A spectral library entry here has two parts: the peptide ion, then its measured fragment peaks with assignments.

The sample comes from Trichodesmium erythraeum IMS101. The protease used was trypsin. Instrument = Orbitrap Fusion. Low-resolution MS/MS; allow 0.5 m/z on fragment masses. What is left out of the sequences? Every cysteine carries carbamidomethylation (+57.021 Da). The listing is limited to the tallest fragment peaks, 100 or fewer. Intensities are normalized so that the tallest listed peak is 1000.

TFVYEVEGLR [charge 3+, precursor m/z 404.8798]
129.18:87
130.20:119
136.07:286 (immonium Y)
137.07:98
138.18:103
141.12:79
143.08:107
147.09:100
154.94:93
156.06:107
157.02:116
158.13:213
159.08:143
169.09:88
170.09:195
170.96:74
174.77:87
175.09:582 (y1)
177.20:109
183.11:215
201.16:75
204.07:95
210.00:239
211.07:89
215.13:136
219.10:99
221.14:656 (a2)
222.15:159
227.05:90
229.03:121
235.17:422
236.11:133
248.66:76
249.09:793 (b2)
250.05:139
251.08:94
258.92:94
263.08:281
265.18:91
270.19:85 (y2-H2O)
271.11:130
275.50:79
281.11:149
282.11:78
288.18:78 (y2)
289.09:149
293.09:274
294.19:109
306.26:91
310.18:92
311.10:130
318.07:113
326.98:122
328.13:175
330.13:204 (b3-H2O)
331.31:92
337.11:77
341.07:158
345.17:981 (y3)
345.66:77
346.20:304
347.12:124
347.81:160
348.18:407 (b3)
350.17:120
351.16:89
360.13:96
361.27:108
363.01:74
365.21:91
366.15:123
368.03:86
369.41:86
375.19:83
376.13:148
387.20:146
394.20:227
396.18:92
410.21:105
415.98:128
425.19:75
439.21:208
450.18:113
456.32:438
457.22:339
465.17:83
469.24:77
471.19:79
474.24:1000 (y4)
475.21:373 (y4+i)
476.18:97
521.22:73
573.27:311 (y5)
574.28:186
622.35:119
624.23:81
643.18:75
659.23:85
702.32:84 (y6)
703.30:86
Confidence in the match: 99%

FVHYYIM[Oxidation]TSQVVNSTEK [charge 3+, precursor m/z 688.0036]
136.09:189 (immonium Y)
147.09:145 (y1)
157.11:96
171.11:143
175.15:99
185.10:124
213.17:95
214.12:91
216.07:96
219.12:146 (a2)
249.15:92
299.14:122
301.11:103
327.12:94
348.13:96
357.17:96
377.22:174 (y3)
384.17:385 (b3)
398.21:174
398.74:105
400.20:97
402.21:115
408.23:96
412.22:93 (b6(2+))
414.24:122
415.18:90
424.21:90
428.22:146
429.19:93
436.15:122
445.21:91
446.16:186 (y4-H2O)
448.25:134
452.17:91
453.69:174
454.23:144
463.25:95
464.20:336 (y4)
465.27:92 (y4+i)
470.23:92
505.24:185
513.24:169
517.30:133
519.25:110 (a4)
523.29:105
531.26:101
532.33:91
538.34:103
538.80:95
547.24:355 (b4)
548.22:110 (b4+i)
549.36:103
560.35:219
561.27:167
570.77:88
574.27:359
575.32:202
577.30:111
578.26:646 (y5)
579.32:175 (y5+i)
594.17:116
604.28:118
605.24:101
630.31:91
642.26:101
660.35:167 (y6-NH3)
677.34:1000 (y6)
678.34:259 (y6+i)
682.33:161
705.35:129
710.34:668 (b5)
711.34:186 (b5+i)
721.34:859
722.35:391
724.34:97
746.38:236
759.39:96 (y7-NH3)
776.38:708 (y7)
777.41:297 (y7+i)
795.39:142
820.41:159
823.40:705 (b6)
824.41:335 (b6+i)
834.35:151
835.38:95
857.38:87
859.41:165
886.45:94
887.41:394
888.43:206
904.41:373 (y8)
905.52:142 (y8+i)
907.43:184
908.49:92
947.52:108
970.40:195 (b7)
971.42:122 (b7+i)
991.42:125 (y9)
992.46:98 (y9+i)
1092.54:115 (y10)
Confidence in the match: 99%

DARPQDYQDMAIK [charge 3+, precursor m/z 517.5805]
129.04:107 (y1-H2O)
130.25:80
136.12:645 (immonium Y)
147.10:177 (y1)
159.06:115 (a2)
185.12:53
187.16:79 (b2)
198.17:46
219.18:56
226.08:112
228.14:86
235.09:49
244.15:48
247.07:56
251.08:85
254.14:60
259.13:52
260.13:159 (y2)
261.17:95
270.79:51
280.15:47
289.92:48
318.11:156
324.10:76
331.22:113 (y3)
341.13:154
343.19:293 (b3)
344.18:157
344.74:52
354.23:76
355.19:53
358.06:82
375.12:101
391.77:58
397.22:65
405.26:110
406.29:59
409.63:49
418.27:74
419.22:48
425.28:70
428.12:134
429.20:121
431.20:63
440.31:94 (b4)
446.14:97
447.19:67
453.27:74
457.25:74
462.27:220 (y4)
463.18:47 (y4+i)
464.27:52
480.25:53
488.33:49
497.27:62
510.94:46
511.33:48
512.40:64
514.25:84
515.16:73
520.28:47
540.33:63
542.29:71
544.23:49
551.23:51 (b5-NH3)
553.21:61
560.29:64 (y5-NH3)
568.26:402 (b5)
569.27:89 (b5+i)
574.21:61
577.30:321 (y5)
578.31:90 (y5+i)
586.27:255
587.30:61
588.27:46
592.95:48
609.25:47
611.35:116
632.39:46
639.23:152
648.29:77
665.32:55 (b6-H2O)
666.28:123 (b6-NH3)
669.08:55
671.39:87
681.29:50
683.33:1000 (b6)
684.32:326 (b6+i)
687.30:59
688.30:399 (y6-NH3)
689.36:79 (y6-NH3+i)
699.39:71
705.36:243 (y6)
706.43:131 (y6+i)
752.40:159
782.42:160
846.40:191 (b7)
847.31:48 (b7+i)
904.53:50
984.45:89
Confidence in the match: 99%

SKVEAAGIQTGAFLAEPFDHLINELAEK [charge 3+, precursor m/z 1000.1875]
129.09:434 (y1-H2O)
130.18:202
147.14:337 (y1)
201.11:219
216.09:403 (b2)
258.19:285 (b5(2+) or y2-H2O)
276.12:263 (y2)
297.20:301 (b3-H2O)
298.15:271
300.16:223
313.14:200
315.19:616 (b3)
328.18:186
329.09:211
341.14:196
347.17:443 (y3)
357.12:260
358.21:236
371.20:224
414.24:220
424.28:201
426.15:262 (b4-H2O)
427.15:405 (b4-NH3)
428.20:505
429.21:202
442.20:197 (y4-H2O)
445.21:247
455.08:250
456.21:280
457.20:275
460.20:449 (y4)
469.25:230
488.21:218
497.22:281 (b5-H2O)
514.28:209
515.30:271 (b5)
526.23:210
528.22:245
541.30:250
542.30:234
543.30:200
557.30:210 (b12(2+))
561.28:202
568.27:239 (b6-H2O)
581.26:191
582.26:240
583.32:184
586.31:332 (b6)
589.27:244 (y5)
599.29:247
608.28:227
610.28:370
625.29:181 (b7-H2O)
673.34:207
703.35:460 (y6)
704.36:292
713.36:364 (y12(2+))
713.82:649
721.28:217
722.36:219
723.33:367 (b15(2+))
728.36:238 (b21(3+) or a8)
739.30:198
756.42:445 (b8)
757.42:211 (b8+i)
769.37:191
816.46:361 (y7)
817.41:272
856.50:193 (a9)
870.39:202 (y15(2+))
884.42:259 (b9)
885.43:181 (b9+i)
925.50:263
929.47:403 (y8)
930.51:280 (y8+i)
966.45:352
967.46:242
1037.48:185
1066.54:386 (y9)
1067.55:376
1078.59:216
1079.43:195
1080.45:212
1113.55:346 (b12)
1114.49:324
1151.56:233
1181.61:244 (y10)
1182.52:196 (y10+i)
1198.54:234
1261.55:230
1279.22:186
1408.60:192
1425.68:1000 (y12)
1426.72:754
1427.70:323
1555.78:334 (b16-H2O)
1626.80:458
1627.81:233
1738.86:190 (y15)
1739.78:203 (y15+i)
Confidence in the match: 99%

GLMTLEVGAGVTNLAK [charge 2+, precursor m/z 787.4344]
136.04:233
143.13:284 (a2)
147.16:113 (y1)
171.10:289 (b2)
185.06:161
201.11:130 (y2-NH3)
215.10:320
216.08:127
233.15:129
242.13:122
244.12:135
257.10:163
284.11:157 (b3-H2O)
286.10:181
300.06:130
326.11:117
328.18:199
333.22:237
339.18:132
344.14:239
346.23:143
353.23:135
356.15:113
357.20:245
367.20:179
369.22:129
383.16:186
385.18:308 (b4-H2O)
386.15:123
403.19:119 (b4)
414.18:122
425.13:130
428.25:158 (y4-NH3)
438.24:126
439.23:127
445.25:324 (y4)
446.23:207
453.14:125
468.28:144
469.25:204
470.25:126
471.18:124
482.09:133
486.30:148
495.18:114
498.26:192 (b5-H2O)
500.27:131
511.21:117
514.26:229
529.25:158 (y5-NH3)
532.18:127
546.28:581 (y5)
547.37:123 (y5+i)
552.34:132
556.25:172
568.26:193
585.27:119
595.38:124
596.36:250
597.22:120
598.23:201
599.35:128
605.31:191
610.26:120
613.31:193
614.30:130
627.27:132 (b6-H2O)
640.46:135
642.35:139
645.30:146 (b6 or y6)
656.15:275
656.49:182
673.99:272
678.78:159
702.41:219 (y7)
702.83:128
703.37:168
712.42:136
722.76:158
724.28:124
727.24:116
736.62:168
755.37:230
759.42:152
773.43:222 (y8)
799.54:133
812.41:124 (y9-H2O)
823.43:141
830.44:1000 (y9)
831.45:315 (y9+i)
891.34:189
902.44:117
911.93:146
929.50:646 (y10)
930.50:231 (y10+i)
936.42:153
941.03:167
1058.57:490 (y11)
1059.47:239 (y11+i)
1171.55:135
Confidence in the match: 99%

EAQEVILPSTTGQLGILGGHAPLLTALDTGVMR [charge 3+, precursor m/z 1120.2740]
175.17:75 (y1)
183.13:78 (b2-H2O)
200.14:117
201.10:89
229.12:77
241.18:86
243.15:90
258.16:229
311.17:361 (b3-H2O)
312.19:146
329.14:304 (b3)
340.19:150
342.21:92
357.23:282
383.18:82
423.14:89
428.22:147
429.26:81
440.16:403 (b4-H2O)
441.18:126
442.23:77
453.31:93
458.19:426 (b4)
459.20:82 (b4+i)
461.23:80
512.23:131
526.26:107
529.26:152 (a5)
539.26:275 (b5-H2O)
540.33:114 (b5-H2O+i)
541.26:98
542.30:79
554.23:92
557.24:518 (b5)
558.33:210 (b5+i)
563.31:711 (y5)
564.28:218 (y5+i)
565.34:94
571.31:119
572.30:172
625.33:117
642.45:74 (a6)
652.36:78 (b6-H2O)
670.32:272 (b6)
671.35:130 (b6+i)
678.35:91 (y6)
685.35:128
742.41:81
783.40:93 (b7)
791.41:102 (y7)
827.48:89
855.44:172
856.47:76
862.48:173 (y8)
863.41:98
963.48:188 (y9)
964.47:104 (y9+i)
968.53:109
969.48:83
1003.52:84 (y20(2+))
1076.59:135 (y10)
1077.57:80 (y10+i)
1096.08:93 (y22(2+))
1147.04:94
1219.62:174
1220.59:100
1240.60:98
1241.08:82
1280.16:114
1280.63:147
1286.67:813 (y12)
1287.65:639 (y12+i)
1288.65:647
1289.15:990 (y26(2+))
1289.64:1000
1290.10:312
1290.62:308
1291.64:135
1292.67:87
1345.67:253 (y27(2+))
1346.16:249
1346.73:127
1357.69:328 (y13)
1358.69:274 (y13+i)
1359.71:121
1402.23:105 (y28(2+))
1402.67:113
1494.76:95 (y14)
1495.71:98 (y14+i)
1551.78:98 (y15)
1552.80:91 (y15+i)
1608.82:328 (y16)
1609.78:360
1610.77:163
1721.98:159 (y17)
1722.85:248
1723.86:130
1891.94:84 (y19)
1893.01:144
1893.96:74
Confidence in the match: 99%